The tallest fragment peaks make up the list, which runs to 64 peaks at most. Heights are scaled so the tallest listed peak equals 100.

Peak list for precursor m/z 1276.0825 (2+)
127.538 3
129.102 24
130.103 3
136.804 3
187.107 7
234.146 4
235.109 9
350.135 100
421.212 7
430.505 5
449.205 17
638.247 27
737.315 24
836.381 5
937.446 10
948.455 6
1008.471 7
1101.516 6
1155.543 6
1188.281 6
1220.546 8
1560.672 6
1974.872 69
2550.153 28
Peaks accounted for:
m/z 234.146: y2
m/z 638.247: y5
m/z 737.315: y6
m/z 836.381: y7
m/z 1008.471: y9
m/z 1155.543: y10
m/z 1974.872: y17
m/z 1101.516: y19++
m/z 235.109: b2
m/z 350.135: b3
m/z 449.205: b4
m/z 129.102: y1-H2O
m/z 948.455: b17-H2O++
m/z 421.212: a4
Possible peptides:
- SFDVKPDTTFEEFATVVC[+57.0215]EDSK	0.99
Molecular formula: C112H167N25O41S
Calculated mass: 2550.1472 Da
Bonds covered: 10 of 21
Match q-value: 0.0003
Protein: Pre-mRNA-processing factor 40 homolog A isoform X1 (LOC113497376, A0A7E5VX70)
Protein's organism: Trichoplusia ni
Neutral mass: 2550.150 Da

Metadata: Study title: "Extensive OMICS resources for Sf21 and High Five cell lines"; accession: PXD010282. Species in the dataset: Spodoptera frugiperda and Trichoplusia ni. Sample details: strain: High Five; material: cells; extract: tryptic peptides, high pH reversed-phase prefractionated; method: MaxQuant Andromeda peak list, HCD FTMS. The digest was prepared with trypsin. Charge deconvolution was applied to those fragments whose charge was readable.